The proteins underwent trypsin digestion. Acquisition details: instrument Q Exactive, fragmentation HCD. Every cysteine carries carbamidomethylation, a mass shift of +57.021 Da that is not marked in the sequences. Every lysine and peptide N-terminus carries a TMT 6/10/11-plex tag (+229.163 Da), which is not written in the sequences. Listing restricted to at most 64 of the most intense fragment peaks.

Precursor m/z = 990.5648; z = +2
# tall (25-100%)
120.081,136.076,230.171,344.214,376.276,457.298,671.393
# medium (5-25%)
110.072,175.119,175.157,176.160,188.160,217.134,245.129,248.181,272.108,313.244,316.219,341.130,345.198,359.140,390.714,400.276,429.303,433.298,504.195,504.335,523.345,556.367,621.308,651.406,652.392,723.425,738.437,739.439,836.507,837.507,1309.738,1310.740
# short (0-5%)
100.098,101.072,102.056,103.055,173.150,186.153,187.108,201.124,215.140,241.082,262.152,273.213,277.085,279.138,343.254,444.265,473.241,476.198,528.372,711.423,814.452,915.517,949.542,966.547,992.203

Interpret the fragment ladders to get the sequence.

The uncharged mass of the precursor at m/z 990.5648 (2+) is 1979.115 Da.

The y-ion series, read from the C-terminus, with a start of 19.018 (water plus a proton):
y1 376.276: +357.258 = K(+229.16)
y2 433.298: +57.022 = G
y3 504.335: +71.037 = A
y4 651.406: +147.071 = F
y5 738.437: +87.031 = S
y6 837.507: +99.070 = V
y7 966.547: +129.040 = E
y 1309.738: +343.191 = a gap, left open
Between the last y ion and the whole peptide (MH+): 670.38 = a gap, left open

For the b series, read from the N-terminus and start from a proton (1.007):
b1 344.214: +343.207 = N with the terminal +229.16
b2 457.298: +113.084 = L/I
b3 556.367: +99.069 = V
b4 671.393: +115.026 = D
b6 915.517: +244.124 = possibly F + P, or L/I + M (order not shown)

Given the precursor mass, the b ion at 915.517 and the y ion at 966.547 break bonds that are 99.07 apart: V

Sequence with mass gaps: NLVD<gap 244.124>VEVSFAGK. Any L could be I.

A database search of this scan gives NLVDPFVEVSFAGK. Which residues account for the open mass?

PF weighs 244.121, for the gap of 244.124.
Its calculated mass is 1979.113 Da, and the precursor gives 1979.115.

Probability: 0.99
What each peak is: y1 (376.276); y2 (433.298); y3 (504.335); y4 (651.406); y5 (738.437); y6 (837.507); y7 (966.547); y10 (1309.738); b1 (344.214); b2 (457.298); b3 (556.367); b4 (671.393); b6 (915.517); a1 (316.219); a2 (429.303); a3 (528.372); VS internal (187.108); PF-CO internal (217.134); PF internal (245.129); PFVE internal (473.241); E immonium (102.056); F immonium (120.081); tag ion (230.171)